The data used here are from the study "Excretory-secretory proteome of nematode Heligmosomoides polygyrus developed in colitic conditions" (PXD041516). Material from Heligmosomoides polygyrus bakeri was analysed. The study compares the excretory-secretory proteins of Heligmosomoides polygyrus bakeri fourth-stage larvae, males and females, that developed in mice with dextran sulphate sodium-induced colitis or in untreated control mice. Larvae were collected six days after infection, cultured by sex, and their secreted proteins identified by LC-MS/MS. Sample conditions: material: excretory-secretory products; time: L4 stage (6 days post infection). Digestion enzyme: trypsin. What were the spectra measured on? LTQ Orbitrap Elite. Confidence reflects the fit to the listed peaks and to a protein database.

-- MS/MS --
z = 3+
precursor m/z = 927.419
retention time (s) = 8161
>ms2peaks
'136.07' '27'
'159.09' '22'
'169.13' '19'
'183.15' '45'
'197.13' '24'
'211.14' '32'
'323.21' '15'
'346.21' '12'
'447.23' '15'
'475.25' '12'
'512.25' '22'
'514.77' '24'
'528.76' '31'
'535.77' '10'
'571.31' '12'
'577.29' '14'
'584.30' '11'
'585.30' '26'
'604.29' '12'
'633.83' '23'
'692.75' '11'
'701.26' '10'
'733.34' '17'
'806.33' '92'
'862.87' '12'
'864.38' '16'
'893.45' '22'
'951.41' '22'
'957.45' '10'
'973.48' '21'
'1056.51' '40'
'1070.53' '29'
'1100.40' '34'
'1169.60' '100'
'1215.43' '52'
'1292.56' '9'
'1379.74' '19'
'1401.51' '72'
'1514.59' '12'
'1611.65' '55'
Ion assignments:
346.21  y_3 +AQK
475.25  y_4 +E
604.29  y_5 +E
733.34  y_6 +E
864.38  y_7 +M
951.41  y_8 +S
1100.40  y_9 +C(mmts)
1215.43  y_10 +D
1401.51  y_11 +W
701.26  y_11++
1514.59  y_12 +I
1611.65  y_13 +P
806.33  y_13++
862.87  y_14++ +L
1292.56  y_21++
197.13  b_2 +VP
893.45  b_8
447.23  b_8++
1056.51  b_9 +Y
528.76  b_9++
1169.60  b_10 +L
585.30  b_10++
633.83  b_11++ +P
1379.74  b_12 +I
692.75  y_11-NH3++
169.13  a_2
183.15  int. LP-CO
211.14  int. LP
323.21  int. PPK
512.25  int. PIWD
136.07  Y immonium
159.09  W immonium
Sequence: VPPKPENMYLPIWDC(mmts)SMEEEAQK - very strong, 99%
Calculated mass: 2779.2366 Da
Matched intensity: 88%
Protein match: Venom allergen/ancylostoma secreted protein-like 9 (G4XWX8)
Position in protein: 67-89
Organism: Heligmosomoides polygyrus
Precursor neutral mass: 2779.235 Da
Residues the ladder does not order: V1-P2, P3-M8, A21-K23